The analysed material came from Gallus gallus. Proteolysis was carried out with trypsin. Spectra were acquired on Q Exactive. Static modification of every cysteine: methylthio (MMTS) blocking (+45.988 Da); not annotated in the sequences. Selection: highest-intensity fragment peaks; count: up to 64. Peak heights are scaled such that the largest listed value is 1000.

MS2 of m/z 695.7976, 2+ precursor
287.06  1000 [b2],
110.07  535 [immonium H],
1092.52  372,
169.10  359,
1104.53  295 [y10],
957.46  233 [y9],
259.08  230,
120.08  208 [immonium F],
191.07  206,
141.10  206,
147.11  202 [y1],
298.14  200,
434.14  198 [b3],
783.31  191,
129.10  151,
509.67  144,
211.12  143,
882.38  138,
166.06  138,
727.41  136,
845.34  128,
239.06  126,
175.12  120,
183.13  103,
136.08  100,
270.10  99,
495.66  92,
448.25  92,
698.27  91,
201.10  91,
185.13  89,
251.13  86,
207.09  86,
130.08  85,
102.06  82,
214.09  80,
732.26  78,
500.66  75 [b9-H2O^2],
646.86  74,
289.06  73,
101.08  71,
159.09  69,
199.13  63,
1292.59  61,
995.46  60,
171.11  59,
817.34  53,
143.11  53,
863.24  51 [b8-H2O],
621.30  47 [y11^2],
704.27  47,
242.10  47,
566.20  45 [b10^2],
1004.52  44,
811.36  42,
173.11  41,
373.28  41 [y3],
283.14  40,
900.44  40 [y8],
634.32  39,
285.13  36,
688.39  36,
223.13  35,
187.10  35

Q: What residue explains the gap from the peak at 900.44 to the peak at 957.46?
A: Gap of 57.02 observed, consistent with residue mass 57.02 for glycine (G).

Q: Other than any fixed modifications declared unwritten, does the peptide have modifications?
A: None.

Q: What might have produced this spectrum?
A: CHFGGCPSHLIK
Confidence: 99%